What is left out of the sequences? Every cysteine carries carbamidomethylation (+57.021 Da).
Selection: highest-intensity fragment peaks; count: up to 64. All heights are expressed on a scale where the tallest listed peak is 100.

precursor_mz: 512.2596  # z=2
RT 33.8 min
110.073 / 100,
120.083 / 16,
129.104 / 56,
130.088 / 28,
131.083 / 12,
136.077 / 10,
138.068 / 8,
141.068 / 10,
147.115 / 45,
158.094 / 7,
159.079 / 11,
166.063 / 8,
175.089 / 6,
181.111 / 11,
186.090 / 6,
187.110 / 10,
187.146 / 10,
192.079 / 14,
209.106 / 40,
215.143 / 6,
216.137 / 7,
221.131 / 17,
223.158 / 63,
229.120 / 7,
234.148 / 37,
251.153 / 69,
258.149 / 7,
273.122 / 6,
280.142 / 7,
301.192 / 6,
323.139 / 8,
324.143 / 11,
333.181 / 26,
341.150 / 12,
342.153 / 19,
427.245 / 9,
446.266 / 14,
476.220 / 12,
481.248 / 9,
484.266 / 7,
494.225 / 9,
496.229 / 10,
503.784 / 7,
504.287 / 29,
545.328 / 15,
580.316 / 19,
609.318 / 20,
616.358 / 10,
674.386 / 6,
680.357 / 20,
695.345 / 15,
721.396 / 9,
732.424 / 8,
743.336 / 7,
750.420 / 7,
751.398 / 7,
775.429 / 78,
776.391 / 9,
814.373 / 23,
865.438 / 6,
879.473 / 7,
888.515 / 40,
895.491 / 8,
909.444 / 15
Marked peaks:
- y1-H2O, 129.10
- y1-NH3, 130.09
- a2, 131.08
- b2-H2O, 141.07
- y1, 147.12
- b2, 159.08
- b3, 273.12
- y4, 496.23
- y5, 609.32
- y6-CH4SO, 616.36
- y6, 680.36
- y7, 751.40
- y8, 865.44
ID: GTNAALM[Oxidation]MAK
Conf.: 55%
Other candidates: GTNAALMM[Oxidation]AK 45%
These differ only in where the modification sits.
Precursor neutral mass: 1022.505 Da

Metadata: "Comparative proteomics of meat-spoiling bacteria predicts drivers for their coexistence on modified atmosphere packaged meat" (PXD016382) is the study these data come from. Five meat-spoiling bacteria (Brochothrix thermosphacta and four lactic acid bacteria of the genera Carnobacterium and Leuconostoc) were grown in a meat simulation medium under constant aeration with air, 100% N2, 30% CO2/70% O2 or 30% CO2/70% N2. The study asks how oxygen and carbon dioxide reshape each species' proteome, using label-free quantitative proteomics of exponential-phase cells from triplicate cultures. Sample conditions: material: bacterial cells; medium: meat simulation medium; time: exponential growth phase. Proteolytic enzyme: trypsin. Spectra from Q Exactive HF-X, fragmentation method HCD.